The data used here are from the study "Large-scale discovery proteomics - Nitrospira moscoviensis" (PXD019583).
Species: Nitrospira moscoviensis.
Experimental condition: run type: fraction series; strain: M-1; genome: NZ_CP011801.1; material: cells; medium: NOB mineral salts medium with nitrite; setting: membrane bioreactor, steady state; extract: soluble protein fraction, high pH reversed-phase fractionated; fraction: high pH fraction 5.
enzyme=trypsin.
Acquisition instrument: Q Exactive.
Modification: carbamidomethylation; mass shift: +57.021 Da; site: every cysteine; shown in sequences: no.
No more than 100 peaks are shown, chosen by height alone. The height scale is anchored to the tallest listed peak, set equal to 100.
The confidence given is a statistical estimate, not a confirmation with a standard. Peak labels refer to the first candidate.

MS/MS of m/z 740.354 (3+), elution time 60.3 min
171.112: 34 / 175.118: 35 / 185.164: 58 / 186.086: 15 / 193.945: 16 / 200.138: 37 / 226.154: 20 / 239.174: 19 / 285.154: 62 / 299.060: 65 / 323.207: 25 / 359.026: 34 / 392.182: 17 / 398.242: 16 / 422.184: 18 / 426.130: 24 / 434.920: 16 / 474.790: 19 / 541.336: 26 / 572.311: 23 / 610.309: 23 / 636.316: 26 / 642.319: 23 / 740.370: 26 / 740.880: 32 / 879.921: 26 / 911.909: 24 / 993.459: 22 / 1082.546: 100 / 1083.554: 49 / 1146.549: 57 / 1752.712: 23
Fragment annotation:
171.112 b2
175.118 y1
285.154 b3
392.182 int LYD
398.242 b4
426.130 int YDM(ox)
572.311 y5-CH4SO
610.309 y11-CH4SO²⁺
636.316 y5
642.319 y11²⁺
1146.549 y10
Top hit: VANLYDM(ox)IHPNALDNM(ox)TVR
Confidence: high, 90%
Modified residues: oxidation on M7 and oxidation on M16 | Chemical formula: C94H151N27O31S2 | Intensity explained: 34% | Cleavages seen: 7 of 18 | Stretches of unproven order: V1-A2, Y5-I8, P10-D14, N15-V18